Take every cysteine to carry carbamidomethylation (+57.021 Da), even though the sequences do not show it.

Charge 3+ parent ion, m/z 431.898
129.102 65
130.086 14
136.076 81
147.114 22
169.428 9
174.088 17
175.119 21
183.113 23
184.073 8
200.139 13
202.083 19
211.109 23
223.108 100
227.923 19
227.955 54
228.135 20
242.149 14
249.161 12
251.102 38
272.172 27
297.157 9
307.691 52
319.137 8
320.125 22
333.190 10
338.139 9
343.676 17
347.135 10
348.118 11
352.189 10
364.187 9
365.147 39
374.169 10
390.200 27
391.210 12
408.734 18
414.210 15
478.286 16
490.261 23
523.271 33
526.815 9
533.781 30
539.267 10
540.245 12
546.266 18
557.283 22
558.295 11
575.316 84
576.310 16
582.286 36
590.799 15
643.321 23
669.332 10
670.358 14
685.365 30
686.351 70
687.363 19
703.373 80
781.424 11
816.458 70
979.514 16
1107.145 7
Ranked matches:
1) LNSYIQGKNEK [0.99]
PTMs: none
Formula: C56H92N16O19
Intensity explained: 66%
Bond coverage: 8 of 10
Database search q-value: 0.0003
Measured neutral mass: 1292.672 Da
What each peak is:
129.102 65 (y1-H2O)
130.086 14 (y1-NH3)
136.076 81 (imm. Y)
147.114 22 (y1)
169.428 9 (?)
174.088 17 (int. NS-CO)
175.119 21 (?)
183.113 23 (?)
184.073 8 (int. NS-H2O)
200.139 13 (a2)
202.083 19 (int. NS)
211.109 23 (b2-NH3)
223.108 100 (int. SY-CO)
227.923 19 (?)
227.955 54 (?)
228.135 20 (b2)
242.149 14 (int. IQ)
249.161 12 (?)
251.102 38 (int. SY)
272.172 27 (?)
297.157 9 (b3-H2O)
307.691 52 (?)
319.137 8 (?)
320.125 22 (?)
333.190 10 (?)
338.139 9 (?)
343.676 17 (y6-NH3²⁺)
347.135 10 (int. NSY-H2O)
348.118 11 (?)
352.189 10 (y6²⁺)
364.187 9 (int. SYI)
365.147 39 (int. NSY)
374.169 10 (?)
390.200 27 (y3)
391.210 12 (?)
408.734 18 (y7²⁺)
414.210 15 (?)
478.286 16 (?)
490.261 23 (y8²⁺)
523.271 33 (?)
526.815 9 (?)
533.781 30 (y9²⁺)
539.267 10 (?)
540.245 12 (?)
546.266 18 (?)
557.283 22 (?)
558.295 11 (y5-NH3)
575.316 84 (y5)
576.310 16 (?)
582.286 36 (y10-NH3²⁺)
590.799 15 (y10²⁺)
643.321 23 (?)
669.332 10 (?)
670.358 14 (?)
685.365 30 (y6-H2O)
686.351 70 (y6-NH3)
687.363 19 (?)
703.373 80 (y6)
781.424 11 (?)
816.458 70 (y7)
979.514 16 (y8)
1107.145 7 (?)

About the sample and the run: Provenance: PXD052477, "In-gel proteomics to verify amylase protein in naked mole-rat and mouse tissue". Organisms in this study: Mus musculus and Heterocephalus glaber. Conditions of this sample: extract: in-gel tryptic digest. Proteins were digested with trypsin. The fragmentation method was HCD, and the measurements were made on Orbitrap Exploris 480.